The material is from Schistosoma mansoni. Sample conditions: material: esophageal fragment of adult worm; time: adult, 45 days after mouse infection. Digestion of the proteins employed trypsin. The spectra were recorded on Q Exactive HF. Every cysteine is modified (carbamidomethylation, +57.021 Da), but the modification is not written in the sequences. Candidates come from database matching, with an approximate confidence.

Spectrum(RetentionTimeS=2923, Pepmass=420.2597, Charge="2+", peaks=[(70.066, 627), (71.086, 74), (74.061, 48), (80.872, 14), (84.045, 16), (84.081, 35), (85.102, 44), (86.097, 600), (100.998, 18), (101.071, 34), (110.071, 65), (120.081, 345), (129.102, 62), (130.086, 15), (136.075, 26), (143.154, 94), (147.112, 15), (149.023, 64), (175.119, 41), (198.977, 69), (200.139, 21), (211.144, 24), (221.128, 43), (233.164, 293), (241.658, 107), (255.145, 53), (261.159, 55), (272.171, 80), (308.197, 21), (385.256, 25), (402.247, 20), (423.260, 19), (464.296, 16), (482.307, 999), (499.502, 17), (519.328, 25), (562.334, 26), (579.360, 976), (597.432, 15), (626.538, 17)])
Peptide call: IFPPLPR
ID confidence: confident, 99%
PTMs: none | Calculated mass: 838.5065 Da | Precursor mass error: -2.0 ppm | Matched intensity: 83% | Bond coverage: 5 of 6 | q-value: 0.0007 | Neutral mass: 838.505 Da
Assignments:
* 70.07 = P immonium
* 86.10 = L/I immonium
* 120.08 = F immonium
* 175.12 = y1
* 211.14 = PL internal
* 233.16 = a2
* 241.66 = y4++
* 255.15 = y2-NH3
* 261.16 = b2
* 272.17 = y2
* 308.20 = PPL internal
* 385.26 = y3
* 464.30 = y4-H2O
* 482.31 = y4
* 562.33 = y5-NH3
* 579.36 = y5